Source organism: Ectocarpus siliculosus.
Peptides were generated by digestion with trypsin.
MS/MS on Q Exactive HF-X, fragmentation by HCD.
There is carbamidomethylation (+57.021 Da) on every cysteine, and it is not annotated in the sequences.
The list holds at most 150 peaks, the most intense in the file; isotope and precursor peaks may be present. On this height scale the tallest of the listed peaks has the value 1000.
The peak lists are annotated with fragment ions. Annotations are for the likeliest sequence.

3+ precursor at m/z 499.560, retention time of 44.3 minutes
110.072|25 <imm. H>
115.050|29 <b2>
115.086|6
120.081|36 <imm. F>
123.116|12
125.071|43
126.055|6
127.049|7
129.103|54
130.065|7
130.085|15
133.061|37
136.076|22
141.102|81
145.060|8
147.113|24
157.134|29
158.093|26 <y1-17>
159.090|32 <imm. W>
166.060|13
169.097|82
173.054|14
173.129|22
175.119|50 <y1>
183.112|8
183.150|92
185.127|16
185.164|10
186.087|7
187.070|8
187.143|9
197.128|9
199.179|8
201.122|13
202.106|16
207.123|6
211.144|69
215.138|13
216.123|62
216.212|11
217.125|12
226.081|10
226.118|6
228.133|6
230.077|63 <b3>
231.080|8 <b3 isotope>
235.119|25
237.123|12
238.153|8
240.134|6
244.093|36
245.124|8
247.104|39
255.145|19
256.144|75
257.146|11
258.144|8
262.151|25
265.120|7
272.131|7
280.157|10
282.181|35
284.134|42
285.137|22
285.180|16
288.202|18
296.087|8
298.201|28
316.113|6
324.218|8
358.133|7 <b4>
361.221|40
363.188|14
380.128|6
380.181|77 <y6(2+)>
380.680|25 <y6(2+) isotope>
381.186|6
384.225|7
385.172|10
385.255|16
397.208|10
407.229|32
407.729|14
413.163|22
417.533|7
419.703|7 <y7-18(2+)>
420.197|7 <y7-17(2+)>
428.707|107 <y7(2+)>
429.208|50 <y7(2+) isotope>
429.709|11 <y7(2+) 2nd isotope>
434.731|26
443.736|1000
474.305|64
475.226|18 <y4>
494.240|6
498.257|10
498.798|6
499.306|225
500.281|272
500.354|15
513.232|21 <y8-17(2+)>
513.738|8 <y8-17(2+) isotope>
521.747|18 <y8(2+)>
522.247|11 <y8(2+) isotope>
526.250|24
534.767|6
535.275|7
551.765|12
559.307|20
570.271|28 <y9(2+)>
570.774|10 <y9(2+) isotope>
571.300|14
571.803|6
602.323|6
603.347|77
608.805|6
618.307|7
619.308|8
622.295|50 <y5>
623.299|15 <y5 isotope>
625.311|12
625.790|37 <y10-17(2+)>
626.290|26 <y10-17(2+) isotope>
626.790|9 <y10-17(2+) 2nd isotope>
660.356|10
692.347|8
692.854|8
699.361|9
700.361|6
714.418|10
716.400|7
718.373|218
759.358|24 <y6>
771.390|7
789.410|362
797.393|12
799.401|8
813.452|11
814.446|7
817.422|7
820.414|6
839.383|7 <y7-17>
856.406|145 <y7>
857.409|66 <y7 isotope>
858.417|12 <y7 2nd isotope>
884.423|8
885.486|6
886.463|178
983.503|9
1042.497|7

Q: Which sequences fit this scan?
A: GGDQPWPHFNGER - 99%

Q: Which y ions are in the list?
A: y1, y4, y5, y6, y7, y8 and y9.

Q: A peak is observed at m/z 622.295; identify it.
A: m/z 622.295: y5, the last 5 residues (FNGER), charge 1+.

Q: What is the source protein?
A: EsV-1-166 (Esi_0114_0036, D8LD67), residues 70 to 82 (shared; other genes: 1).

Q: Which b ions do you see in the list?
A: b2, b3 and b4.